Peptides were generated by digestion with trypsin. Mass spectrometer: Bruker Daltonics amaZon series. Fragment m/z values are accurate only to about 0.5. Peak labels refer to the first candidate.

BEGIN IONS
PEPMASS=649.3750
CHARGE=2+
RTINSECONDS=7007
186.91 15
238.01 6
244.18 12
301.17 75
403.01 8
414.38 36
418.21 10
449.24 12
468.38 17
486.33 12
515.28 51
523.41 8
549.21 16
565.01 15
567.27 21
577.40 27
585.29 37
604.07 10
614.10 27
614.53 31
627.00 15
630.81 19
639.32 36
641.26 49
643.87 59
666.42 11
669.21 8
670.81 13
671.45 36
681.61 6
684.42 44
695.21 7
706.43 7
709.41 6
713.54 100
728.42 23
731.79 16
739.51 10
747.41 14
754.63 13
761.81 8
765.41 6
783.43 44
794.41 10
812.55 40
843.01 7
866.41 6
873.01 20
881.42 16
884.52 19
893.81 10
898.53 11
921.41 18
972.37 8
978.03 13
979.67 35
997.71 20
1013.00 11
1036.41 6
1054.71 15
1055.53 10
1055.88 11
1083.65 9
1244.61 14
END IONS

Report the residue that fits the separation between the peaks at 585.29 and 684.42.
That is a gap of 99.13, so it matches valine (V) (residue mass 99.07).

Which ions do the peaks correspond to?
y2 +PK (244.18) | y3 +G (301.17) | y4 +L (414.38) | y5 +T (515.28) | y6 +V (614.53) | y7 +V (713.54) | y8 +V (812.55) | y11 +AEA (1083.65) | b5 (486.33) | b6 +V (585.29) | b7 +V (684.42) | b8 +V (783.43) | b9 +T (884.52) | b10 +L (997.71) | b11 +G (1054.71) | b5-H2O (468.38) | b6-H2O (567.27) | b7-H2O (666.42) | b8-H2O (765.41) | b10-H2O (979.67) | b11-H2O (1036.41) | parent-NH3++ (641.26) | b11 M+1 (1055.53)

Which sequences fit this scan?
TLAEAVVVTLGPK
Confidence: almost certain

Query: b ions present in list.
b5, b6, b7, b8, b9, b10 and b11.